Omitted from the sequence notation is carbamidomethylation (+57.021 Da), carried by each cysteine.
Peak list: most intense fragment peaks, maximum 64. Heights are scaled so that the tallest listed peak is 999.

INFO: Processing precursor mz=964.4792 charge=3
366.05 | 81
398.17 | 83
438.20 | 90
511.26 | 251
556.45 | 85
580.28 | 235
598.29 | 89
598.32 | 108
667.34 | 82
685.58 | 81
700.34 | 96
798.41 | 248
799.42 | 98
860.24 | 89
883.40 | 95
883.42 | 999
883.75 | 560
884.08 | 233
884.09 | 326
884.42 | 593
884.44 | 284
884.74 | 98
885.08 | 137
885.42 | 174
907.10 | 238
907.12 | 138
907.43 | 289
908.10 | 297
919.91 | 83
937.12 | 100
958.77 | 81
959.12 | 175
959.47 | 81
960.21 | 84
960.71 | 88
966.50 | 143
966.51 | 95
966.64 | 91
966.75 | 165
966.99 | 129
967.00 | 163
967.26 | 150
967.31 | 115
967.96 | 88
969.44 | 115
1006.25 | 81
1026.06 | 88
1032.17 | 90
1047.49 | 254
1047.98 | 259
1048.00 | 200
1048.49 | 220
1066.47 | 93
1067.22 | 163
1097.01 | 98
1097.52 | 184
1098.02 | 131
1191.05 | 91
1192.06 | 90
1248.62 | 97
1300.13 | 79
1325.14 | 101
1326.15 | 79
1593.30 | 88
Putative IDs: {"ATAPGLSTVGVVGMGAM(ox)GHGIAQMTAAAGYK": 0.40, "ATAPGLSTVGVVGMGAMGHGIAQM(ox)TAAAGYK": 0.25, "ATAPGLSTVGVVGM(ox)GAMGHGIAQMTAAAGYK": 0.25}
Source protein: 3-hydroxyacyl-CoA dehydrogenase (Q84T13) | Neutral mass: 2890.416 Da
Peaks accounted for (first sequence):
m/z 398.17: b5
m/z 438.20: y4
m/z 511.26: b6
m/z 580.28: y6
m/z 598.32: b7
m/z 685.58: b16++
m/z 798.41: b9
m/z 799.42: b9 M+1
m/z 883.42: y28+++
m/z 884.44: b20++
m/z 907.43: y29+++
m/z 919.91: y19++
m/z 958.77: parent-H2O+++
m/z 969.44: y20++
m/z 1047.98: y22++
m/z 1097.01: y23++ or b24-H2O++
m/z 1191.05: y25++
m/z 1325.14: y28++

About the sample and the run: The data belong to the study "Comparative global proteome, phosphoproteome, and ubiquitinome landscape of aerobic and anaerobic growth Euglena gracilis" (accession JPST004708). The sample is from Euglena gracilis. The sample was digested using trypsin. Fragment tolerance: 0.5 m/z.